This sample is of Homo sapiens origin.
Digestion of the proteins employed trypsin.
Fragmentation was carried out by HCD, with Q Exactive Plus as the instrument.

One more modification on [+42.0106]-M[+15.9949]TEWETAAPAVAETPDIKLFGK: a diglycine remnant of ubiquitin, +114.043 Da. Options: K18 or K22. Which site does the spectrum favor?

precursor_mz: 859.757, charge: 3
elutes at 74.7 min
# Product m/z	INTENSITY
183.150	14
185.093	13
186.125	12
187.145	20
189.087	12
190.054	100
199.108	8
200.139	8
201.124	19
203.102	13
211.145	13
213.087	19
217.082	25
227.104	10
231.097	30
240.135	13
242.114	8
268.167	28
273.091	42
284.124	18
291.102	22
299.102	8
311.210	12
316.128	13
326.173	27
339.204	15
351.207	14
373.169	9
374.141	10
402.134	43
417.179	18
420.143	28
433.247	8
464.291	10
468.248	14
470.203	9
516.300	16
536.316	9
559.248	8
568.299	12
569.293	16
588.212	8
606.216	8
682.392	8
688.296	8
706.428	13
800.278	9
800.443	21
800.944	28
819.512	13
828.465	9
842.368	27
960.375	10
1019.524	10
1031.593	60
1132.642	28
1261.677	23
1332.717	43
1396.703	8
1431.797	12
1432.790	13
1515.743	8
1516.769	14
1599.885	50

K18 is the modified position, so the peptide reads [+42.0106]-M[+15.9949]TEWETAAPAVAETPDIK[+114.0429]LFGK. Ion evidence (y3 at 351.207 and y4 at 464.291) fits K18, not K22.

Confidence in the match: almost certain
Fragment ions:
  190.054 b1
  1031.593 y8
  1599.885 y14
  1332.717 y11
  402.134 b3-H2O
  273.091 b2-H2O
  231.097 TE internal
  268.167 PAV internal
  1132.642 y9
  420.143 b3
  800.944 y14(2+) isotope
  326.173 PDI internal
  1261.677 y10
  291.102 b2
  800.443 y14(2+)
  213.087 PD internal
  417.179 TEW internal
  569.293 PAVAET internal
  516.300 y8(2+)
  339.204 APAV internal
  468.248 PAVAE internal
  351.207 y3
  185.093 PD-CO internal
  240.135 AAP internal
  316.128 EW internal
  706.428 y5
  1432.790 y12 isotope
  819.512 y6
  203.102 TE-CO internal
  1431.797 y12
  186.125 y2-H2O
  227.104 b2-CH4SO
  464.291 y4
  960.375 b8-H2O
  828.465 PDIK[+114.0429]LF internal
  199.108 TP internal
  588.212 b4-H2O
  606.216 b4